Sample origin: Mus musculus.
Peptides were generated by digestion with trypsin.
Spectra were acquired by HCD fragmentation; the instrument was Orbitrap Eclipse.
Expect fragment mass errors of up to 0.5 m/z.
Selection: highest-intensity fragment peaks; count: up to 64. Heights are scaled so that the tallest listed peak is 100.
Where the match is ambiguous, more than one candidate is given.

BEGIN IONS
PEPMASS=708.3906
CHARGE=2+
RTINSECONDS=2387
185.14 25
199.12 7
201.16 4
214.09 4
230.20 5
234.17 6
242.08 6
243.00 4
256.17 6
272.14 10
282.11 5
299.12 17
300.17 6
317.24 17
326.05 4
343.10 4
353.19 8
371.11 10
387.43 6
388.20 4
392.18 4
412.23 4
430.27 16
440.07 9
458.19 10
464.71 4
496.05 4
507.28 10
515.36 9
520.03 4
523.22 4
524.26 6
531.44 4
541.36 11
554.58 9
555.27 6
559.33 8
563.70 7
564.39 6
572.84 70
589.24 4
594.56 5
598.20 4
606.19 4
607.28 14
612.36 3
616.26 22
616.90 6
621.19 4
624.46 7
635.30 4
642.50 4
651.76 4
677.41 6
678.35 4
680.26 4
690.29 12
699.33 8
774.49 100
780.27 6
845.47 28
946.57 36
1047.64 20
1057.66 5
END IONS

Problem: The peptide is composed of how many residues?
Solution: Number of residues: 15.

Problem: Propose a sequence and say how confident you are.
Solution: ALSPTTAPAVSSVSK - confident

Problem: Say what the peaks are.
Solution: 234.17 y2; 507.28 y5; 677.41 y7; 774.49 y8; 845.47 y9; 946.57 y10; 1047.64 y11; 524.26 y11(2+); 572.84 y12(2+); 616.26 y13(2+); 185.14 b2; 272.14 b3; 642.50 b7; 589.24 y6-NH3; 515.36 y11-H2O(2+)